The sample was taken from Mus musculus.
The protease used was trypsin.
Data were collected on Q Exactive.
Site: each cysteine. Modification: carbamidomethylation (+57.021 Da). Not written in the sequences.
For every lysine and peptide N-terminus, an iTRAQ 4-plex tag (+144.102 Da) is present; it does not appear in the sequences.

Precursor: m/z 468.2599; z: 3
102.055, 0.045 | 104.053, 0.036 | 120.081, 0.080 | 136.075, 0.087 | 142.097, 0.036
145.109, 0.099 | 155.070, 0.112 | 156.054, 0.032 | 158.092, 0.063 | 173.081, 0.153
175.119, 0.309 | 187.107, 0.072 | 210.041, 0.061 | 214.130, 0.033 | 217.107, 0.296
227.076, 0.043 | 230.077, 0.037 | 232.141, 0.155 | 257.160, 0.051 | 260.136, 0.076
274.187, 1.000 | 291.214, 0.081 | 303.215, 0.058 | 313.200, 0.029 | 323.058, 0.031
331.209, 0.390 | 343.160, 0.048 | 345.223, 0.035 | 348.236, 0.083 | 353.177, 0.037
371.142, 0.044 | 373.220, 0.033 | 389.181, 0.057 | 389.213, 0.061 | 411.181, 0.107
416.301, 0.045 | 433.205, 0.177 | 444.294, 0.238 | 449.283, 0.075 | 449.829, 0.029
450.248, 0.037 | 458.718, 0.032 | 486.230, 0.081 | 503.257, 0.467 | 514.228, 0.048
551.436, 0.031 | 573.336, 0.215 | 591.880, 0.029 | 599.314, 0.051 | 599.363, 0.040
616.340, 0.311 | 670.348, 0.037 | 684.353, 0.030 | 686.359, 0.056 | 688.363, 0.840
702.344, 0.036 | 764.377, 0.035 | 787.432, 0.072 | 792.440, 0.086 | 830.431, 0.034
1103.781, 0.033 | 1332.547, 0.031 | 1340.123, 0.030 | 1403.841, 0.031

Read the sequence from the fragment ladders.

Precursor (3+) at m/z 468.2599: neutral mass 1401.758 Da.

y series read C-terminus first; origin at water plus a proton (19.018):
y1 175.119: +156.101 = R
y2 274.187: +99.068 = V
y3 389.213: +115.026 = D
y4 503.257: +114.044 = N
y5 616.340: +113.083 = L/I
y7 830.431: +214.091 = a gap that may be D + V (this step gives no order)
Last y ion to MH+: 572.33 = an unassigned stretch

For the b series, read from the N-terminus and start from a proton (1.007):
b1 232.141: +231.134 = S with the terminal +144.10
b2 331.209: +99.068 = V
b3 444.294: +113.085 = L/I
b4 573.336: +129.042 = E
b5 688.363: +115.027 = D
b6 787.432: +99.069 = V

Answer: the peptide is SVIEDVINDVR, with calculated mass 1401.759 Da. These steps cannot tell L from I.

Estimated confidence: 99%
Marked peaks: [(175.12, "y(1)"), (274.19, "y(2)"), (389.21, "y(3)"), (503.26, "y(4)"), (616.34, "y(5)"), (830.43, "y(7)"), (232.14, "b(1)"), (331.21, "b(2)"), (444.29, "b(3)"), (573.34, "b(4)"), (688.36, "b(5)"), (787.43, "b(6)"), (158.09, "y(1)-NH3"), (257.16, "y(2)-NH3"), (486.23, "y(4)-NH3"), (599.31, "y(5)-NH3"), (313.20, "b(2)-H2O"), (670.35, "b(5)-H2O"), (303.22, "a(2)"), (416.30, "a(3)"), (230.08, "internal ND"), (343.16, "internal IND"), (102.06, "imm E"), (145.11, "tag ion")]